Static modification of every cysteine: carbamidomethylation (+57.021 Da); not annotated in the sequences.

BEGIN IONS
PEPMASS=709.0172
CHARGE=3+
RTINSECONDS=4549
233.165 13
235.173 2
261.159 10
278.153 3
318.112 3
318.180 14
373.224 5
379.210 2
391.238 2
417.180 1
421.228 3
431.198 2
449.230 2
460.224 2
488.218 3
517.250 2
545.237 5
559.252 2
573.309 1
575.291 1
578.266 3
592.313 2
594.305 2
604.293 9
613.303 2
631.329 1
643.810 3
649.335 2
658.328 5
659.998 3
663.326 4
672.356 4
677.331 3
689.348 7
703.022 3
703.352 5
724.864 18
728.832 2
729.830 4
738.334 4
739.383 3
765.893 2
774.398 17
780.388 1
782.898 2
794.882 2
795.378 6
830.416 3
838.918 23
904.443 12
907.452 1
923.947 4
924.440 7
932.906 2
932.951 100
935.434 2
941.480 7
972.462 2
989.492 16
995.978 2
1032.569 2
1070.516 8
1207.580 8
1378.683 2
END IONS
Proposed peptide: FLGMEVAGIHETTFNSIMK
Certainty: very high
Alternative assignments: none
Chemical formula: C95H149N23O28S2
Theoretical neutral mass: 2124.0384 Da
Error: -4.0 ppm
Intensity explained: 80%
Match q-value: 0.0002
Cleavage: one end was not made by the enzyme
Order not fixed by the main ion series: G8-I9, N15-S16, M18-K19
Peak assignments: a2 233.165, b2 261.159, y2 278.153, internal GME 318.112, b3 318.180, y3-H2O 373.224, internal AGIH 379.210, y3 391.238, internal GMEV 417.180, internal LGME 431.198, y5-NH3 575.291, b5 578.266, y5 592.313, y10²⁺ 604.293, a6 649.335, y18³⁺ 659.998, b6 677.331, y12²⁺ 689.348, parent-H2O³⁺ 703.022, parent-NH3³⁺ 703.352, y13²⁺ 724.864, y6 739.383, y14-NH3²⁺ 765.893, y14²⁺ 774.398, y15-NH3²⁺ 830.416, y15²⁺ 838.918, y16²⁺ 904.443, y17-H2O²⁺ 923.947, y17²⁺ 932.951, y8 941.480, y18²⁺ 989.492, y9 1070.516, y10 1207.580

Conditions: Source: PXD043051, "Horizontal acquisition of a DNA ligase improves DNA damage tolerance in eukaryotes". The sample originates from Adineta vaga. Protease: trypsin. What were the spectra measured on? timsTOF Pro.